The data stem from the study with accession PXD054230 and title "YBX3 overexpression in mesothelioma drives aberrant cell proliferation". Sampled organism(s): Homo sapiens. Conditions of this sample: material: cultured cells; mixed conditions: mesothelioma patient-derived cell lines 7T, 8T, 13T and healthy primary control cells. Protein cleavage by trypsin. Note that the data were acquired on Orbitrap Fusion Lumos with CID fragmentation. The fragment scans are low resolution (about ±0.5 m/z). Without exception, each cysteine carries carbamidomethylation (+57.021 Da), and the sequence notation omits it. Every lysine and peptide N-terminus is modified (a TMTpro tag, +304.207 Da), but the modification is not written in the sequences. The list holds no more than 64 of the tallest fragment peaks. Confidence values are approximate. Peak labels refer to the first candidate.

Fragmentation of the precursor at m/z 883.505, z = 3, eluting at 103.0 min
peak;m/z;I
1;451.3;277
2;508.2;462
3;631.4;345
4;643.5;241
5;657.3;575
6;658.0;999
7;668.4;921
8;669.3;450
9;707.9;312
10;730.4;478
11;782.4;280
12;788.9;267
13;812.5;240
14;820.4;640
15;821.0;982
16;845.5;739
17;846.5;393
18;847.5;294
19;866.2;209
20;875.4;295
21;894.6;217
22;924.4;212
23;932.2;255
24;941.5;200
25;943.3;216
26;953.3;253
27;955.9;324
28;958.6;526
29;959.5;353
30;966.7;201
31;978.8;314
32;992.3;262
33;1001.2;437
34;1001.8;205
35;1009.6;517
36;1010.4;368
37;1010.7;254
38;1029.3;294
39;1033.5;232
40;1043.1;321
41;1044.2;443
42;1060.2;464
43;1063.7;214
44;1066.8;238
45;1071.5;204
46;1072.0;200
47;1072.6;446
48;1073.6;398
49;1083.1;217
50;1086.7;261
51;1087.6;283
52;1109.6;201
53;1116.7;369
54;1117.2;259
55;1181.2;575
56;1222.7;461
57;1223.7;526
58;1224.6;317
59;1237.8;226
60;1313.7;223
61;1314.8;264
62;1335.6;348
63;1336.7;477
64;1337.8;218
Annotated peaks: 668.4 y5, 894.6 y7 +LI, 1009.6 y8 +D, 1222.7 y10 +NV, 1335.6 y11 +I, 782.4 y13²⁺ +QV, 631.4 b3 +VNI, 730.4 b4 +V, 845.5 b5 +D, 958.6 b6 +L, 1086.7 b7 +Q, 1313.7 b9 +QV, 821.0 b12²⁺ +INV, 1116.7 b17²⁺, 1237.8 b19²⁺ +EN, 941.5 b6-NH3, 669.3 y5+i, 846.5 b5+i, 959.5 b6+i, 1010.4 y8+i
Leading candidate: VNIVDLQQVINVDLIHIENR [99%]
Matched intensity: 37%; Cleavages seen: 12 of 19; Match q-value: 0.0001; From protein: E3 UFM1-protein ligase 1 (UFL1, O94874); Residues: 77-96; Measured neutral mass: 2647.493 Da; Residues the ladder does not order: V1-I3, Q8-V9, N11-V12, H16-I17, E18-N19